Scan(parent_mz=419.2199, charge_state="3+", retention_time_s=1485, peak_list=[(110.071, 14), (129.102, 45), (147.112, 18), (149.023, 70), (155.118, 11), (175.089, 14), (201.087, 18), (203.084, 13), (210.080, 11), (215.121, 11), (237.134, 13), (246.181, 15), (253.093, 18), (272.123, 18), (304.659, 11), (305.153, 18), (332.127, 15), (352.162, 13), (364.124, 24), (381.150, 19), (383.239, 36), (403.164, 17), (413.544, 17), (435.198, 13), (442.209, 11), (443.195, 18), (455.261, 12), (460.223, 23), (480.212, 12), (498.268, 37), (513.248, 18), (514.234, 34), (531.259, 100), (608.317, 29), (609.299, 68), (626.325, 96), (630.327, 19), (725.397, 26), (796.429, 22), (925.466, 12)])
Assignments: 147.112 (y1); 246.181 (y2); 383.239 (y3); 498.268 (y4); 626.325 (y5); 725.397 (y6); 796.429 (y7); 925.466 (y8); 460.223 (b4); 531.259 (b5); 630.327 (b6); 129.102 (y1-H2O); 609.299 (y5-NH3); 305.153 (y5-NH3²⁺); 442.209 (b4-H2O); 443.195 (b4-NH3); 513.248 (b5-H2O); 514.234 (b5-NH3); 413.544 (parent-NH3³⁺); 175.089 (int. MA-CO); 201.087 (int. AE); 203.084 (int. MA); 237.134 (int. HV); 253.093 (int. N(deam)H); 272.123 (int. AEA); 332.127 (int. MAE); 352.162 (int. N(deam)HV); 381.150 (int. QN(deam)H); 403.164 (int. MAEA); 110.071 (immonium H)
Assignment: KMAEAVQN(deam)HVK 98%
Theoretical neutral mass: 1254.6391 Da
Precursor error: -0.9 ppm
Share of listed intensity explained: 80%
Cleavages seen: 8 of 10
Protein: Thioredoxin reductase 2, mitochondrial (TXNRD2, Q9NNW7)
Position in protein: 127-137

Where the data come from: Derived from Homo sapiens. The protease used was trypsin. Ion dissociation was performed by HCD.